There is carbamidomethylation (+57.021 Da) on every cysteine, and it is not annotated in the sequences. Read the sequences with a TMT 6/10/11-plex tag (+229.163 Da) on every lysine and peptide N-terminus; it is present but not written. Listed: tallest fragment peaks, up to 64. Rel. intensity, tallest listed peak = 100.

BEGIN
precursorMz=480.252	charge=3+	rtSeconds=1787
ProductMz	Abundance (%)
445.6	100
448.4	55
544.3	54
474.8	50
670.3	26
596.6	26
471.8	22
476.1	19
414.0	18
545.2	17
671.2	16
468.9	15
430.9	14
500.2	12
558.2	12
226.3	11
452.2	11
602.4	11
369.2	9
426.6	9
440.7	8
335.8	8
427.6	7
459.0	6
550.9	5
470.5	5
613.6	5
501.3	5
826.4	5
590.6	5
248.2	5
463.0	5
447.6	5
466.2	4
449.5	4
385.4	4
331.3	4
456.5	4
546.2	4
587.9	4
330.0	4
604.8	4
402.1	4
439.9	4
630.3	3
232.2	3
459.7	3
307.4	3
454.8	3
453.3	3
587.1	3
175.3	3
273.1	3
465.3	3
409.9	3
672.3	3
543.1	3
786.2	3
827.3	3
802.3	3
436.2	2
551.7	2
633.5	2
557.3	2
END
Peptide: EGQPQGLMHGR
How sure: secure
PTMs: only the fixed ones; Formula: C57[13C]4H100N19[15N]O18S; Matched intensity: 33%; Bonds covered: 7 of 10; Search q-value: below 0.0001; Species: Mus musculus; Order not fixed by the main ion series: E1-Q3, P4-Q5
Annotation:
448.4	y8++
544.3	b3
670.3	y6
414.0	b6++
545.2	b3 M+1
500.2	y4
369.2	y3
335.8	y6++
501.3	y4 M+1
826.4	b6
331.3	a1
232.2	y2
175.3	y1
827.3	b6 M+1

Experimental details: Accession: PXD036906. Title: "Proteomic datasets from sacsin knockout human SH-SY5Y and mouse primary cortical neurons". The specimen is from Mus musculus. Digestion: trypsin. Peptides were fragmented with CID. Expect fragment mass errors of up to 0.5 m/z.